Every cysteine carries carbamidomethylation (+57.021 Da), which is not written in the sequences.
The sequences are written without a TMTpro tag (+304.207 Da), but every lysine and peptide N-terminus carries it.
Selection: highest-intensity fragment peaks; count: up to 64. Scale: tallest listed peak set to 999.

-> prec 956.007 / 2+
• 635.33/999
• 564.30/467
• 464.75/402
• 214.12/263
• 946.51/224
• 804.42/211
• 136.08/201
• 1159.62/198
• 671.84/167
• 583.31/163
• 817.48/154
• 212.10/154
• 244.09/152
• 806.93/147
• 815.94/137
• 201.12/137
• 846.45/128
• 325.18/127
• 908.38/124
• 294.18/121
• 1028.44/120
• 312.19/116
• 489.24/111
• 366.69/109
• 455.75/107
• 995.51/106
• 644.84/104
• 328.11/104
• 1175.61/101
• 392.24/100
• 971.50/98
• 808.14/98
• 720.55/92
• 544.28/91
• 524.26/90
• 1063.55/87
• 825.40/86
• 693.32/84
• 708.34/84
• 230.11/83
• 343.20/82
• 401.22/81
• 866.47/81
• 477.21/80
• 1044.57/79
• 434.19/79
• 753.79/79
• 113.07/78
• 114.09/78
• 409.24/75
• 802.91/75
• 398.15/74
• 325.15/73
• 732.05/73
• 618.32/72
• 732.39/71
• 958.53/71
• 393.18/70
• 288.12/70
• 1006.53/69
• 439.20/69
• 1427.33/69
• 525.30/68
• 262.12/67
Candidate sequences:
#1 SGDAPLTVNELGTAYV	60%
Peak assignments: {"imm(Y)": 136.08, "int GTA-H2O": 212.10, "int GTA": 230.11, "int GDA": 244.09, "int PLT-H2O": 294.18, "int PLT": 312.19, "int LGTA": 343.20, "b1": 392.24, "int PLTVN": 525.30, "b3": 564.30, "b4": 635.33, "b5": 732.39, "b7": 946.51, "b9": 1159.62}

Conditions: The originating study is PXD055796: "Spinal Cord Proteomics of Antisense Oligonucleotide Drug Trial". In terms of species, the sample is from Homo sapiens. Proteins were subjected to digestion with trypsin. MS instrument: Orbitrap Astral | fragmentation: HCD.